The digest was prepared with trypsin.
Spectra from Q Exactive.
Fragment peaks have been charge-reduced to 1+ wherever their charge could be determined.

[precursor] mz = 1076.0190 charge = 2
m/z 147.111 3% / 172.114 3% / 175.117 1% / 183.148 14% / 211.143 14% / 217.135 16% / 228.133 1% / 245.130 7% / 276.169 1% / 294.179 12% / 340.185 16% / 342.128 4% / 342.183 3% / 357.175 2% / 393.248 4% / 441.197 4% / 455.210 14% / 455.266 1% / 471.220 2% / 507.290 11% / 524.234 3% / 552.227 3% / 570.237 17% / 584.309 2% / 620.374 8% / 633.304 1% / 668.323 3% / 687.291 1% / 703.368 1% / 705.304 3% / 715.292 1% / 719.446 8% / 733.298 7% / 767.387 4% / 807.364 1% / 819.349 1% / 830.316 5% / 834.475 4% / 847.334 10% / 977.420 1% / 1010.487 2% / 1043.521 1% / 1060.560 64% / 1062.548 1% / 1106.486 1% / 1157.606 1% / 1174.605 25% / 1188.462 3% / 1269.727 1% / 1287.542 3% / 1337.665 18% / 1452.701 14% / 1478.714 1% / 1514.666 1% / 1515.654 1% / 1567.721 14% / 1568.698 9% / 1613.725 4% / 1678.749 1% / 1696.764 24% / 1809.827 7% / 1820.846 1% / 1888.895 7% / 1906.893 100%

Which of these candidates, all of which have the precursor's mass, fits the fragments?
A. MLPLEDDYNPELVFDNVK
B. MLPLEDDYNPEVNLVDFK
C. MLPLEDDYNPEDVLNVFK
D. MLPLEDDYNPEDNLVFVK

Pick C, MLPLEDDYNPEDVLNVFK. The matched b and y ions number 16 for A, 17 for B, 21 for C and 18 for D.

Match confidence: 0.99
Fragment assignments: y1 = 147.111, int(LP-CO) = 183.148, int(LP) = 211.143, a2 = 217.135, int(LN) = 228.133, b2 = 245.130, y2-H2O = 276.169, y2 = 294.179, int(PLE) = 340.185, int(PED) = 342.128, b3 = 342.183, y3 = 393.248, int(PEDV) = 441.197, int(PLED) = 455.210, b4 = 455.266, y4 = 507.290, int(PLEDD) = 570.237, b5 = 584.309, y5 = 620.374, int(PEDVLN) = 668.323, y6 = 719.446, int(PLEDDY) = 733.298, y7 = 834.475, b8 = 977.420, y17++ = 1010.487, y9 = 1060.560, y10 = 1174.605, y11 = 1337.665, y12 = 1452.701, y13 = 1567.721, y14-H2O = 1678.749, y14 = 1696.764, y15 = 1809.827, y16-H2O = 1888.895, y16 = 1906.893